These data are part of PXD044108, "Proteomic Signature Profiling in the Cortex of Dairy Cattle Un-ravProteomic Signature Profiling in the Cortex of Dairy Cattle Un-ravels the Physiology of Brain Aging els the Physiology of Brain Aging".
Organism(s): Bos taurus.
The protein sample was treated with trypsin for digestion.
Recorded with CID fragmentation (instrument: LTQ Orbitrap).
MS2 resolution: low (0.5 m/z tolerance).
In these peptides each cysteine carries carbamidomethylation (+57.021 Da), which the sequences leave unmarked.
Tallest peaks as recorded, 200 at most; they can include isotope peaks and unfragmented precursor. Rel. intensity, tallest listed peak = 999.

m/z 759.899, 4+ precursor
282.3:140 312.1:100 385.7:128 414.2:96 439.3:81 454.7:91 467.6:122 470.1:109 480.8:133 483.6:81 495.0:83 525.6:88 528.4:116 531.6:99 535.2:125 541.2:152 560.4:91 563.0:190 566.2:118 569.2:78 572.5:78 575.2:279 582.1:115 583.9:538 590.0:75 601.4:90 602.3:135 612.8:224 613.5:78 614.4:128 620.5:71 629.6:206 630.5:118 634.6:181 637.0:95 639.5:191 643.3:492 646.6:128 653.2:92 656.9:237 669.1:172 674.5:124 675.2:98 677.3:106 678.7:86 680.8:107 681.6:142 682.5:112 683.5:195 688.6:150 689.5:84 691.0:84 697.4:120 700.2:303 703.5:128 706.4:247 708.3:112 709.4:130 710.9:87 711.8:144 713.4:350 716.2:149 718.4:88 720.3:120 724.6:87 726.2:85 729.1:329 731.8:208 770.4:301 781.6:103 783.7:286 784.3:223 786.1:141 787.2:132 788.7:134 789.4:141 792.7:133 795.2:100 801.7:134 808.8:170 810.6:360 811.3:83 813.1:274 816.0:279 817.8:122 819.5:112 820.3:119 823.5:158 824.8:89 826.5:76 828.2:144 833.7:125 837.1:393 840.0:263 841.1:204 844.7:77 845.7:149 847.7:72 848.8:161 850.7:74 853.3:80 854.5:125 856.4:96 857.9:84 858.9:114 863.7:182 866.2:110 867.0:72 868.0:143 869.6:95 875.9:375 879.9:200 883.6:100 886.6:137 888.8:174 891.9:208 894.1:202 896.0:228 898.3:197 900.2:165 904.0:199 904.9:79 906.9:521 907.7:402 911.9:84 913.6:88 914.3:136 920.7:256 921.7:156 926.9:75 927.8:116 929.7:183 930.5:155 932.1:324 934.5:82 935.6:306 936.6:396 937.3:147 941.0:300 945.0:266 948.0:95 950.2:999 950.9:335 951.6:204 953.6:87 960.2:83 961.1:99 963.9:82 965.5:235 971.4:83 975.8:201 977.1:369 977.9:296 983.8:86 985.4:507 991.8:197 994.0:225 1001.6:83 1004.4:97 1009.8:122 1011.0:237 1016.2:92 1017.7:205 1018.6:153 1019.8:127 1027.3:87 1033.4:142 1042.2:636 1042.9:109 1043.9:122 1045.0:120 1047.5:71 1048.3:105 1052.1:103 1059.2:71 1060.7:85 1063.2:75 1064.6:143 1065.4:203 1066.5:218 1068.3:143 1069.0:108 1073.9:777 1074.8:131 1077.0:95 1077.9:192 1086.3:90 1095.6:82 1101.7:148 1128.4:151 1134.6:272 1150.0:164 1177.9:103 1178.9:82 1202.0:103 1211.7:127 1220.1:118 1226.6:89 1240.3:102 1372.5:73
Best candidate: RLEAADGGLDSAELATELGVEHQTVVGAVK with an M+1 precursor - 90%
Elemental formula: C129H215N37O47
Monoisotopic mass: 3034.5571 Da
Explained intensity: 12%
Bonds covered: 11 of 29
Organism: Bos taurus
Precursor neutral mass: 3035.567 Da (M+1 peak)
Residues the ladder does not order: R1-A5, D6-G7, L9-E13, A15-T16, E21-T24, V25-K30
Matched peaks: 583.9 y11²⁺; 906.9 b18²⁺; 985.4 b20²⁺; 643.3 b13²⁺; 875.9 y17²⁺; 713.4 b7; 935.6 b19²⁺; 770.4 b8; 541.2 b5; 786.1 b16²⁺; 819.5 y16²⁺; 572.5 y6; 850.7 b17²⁺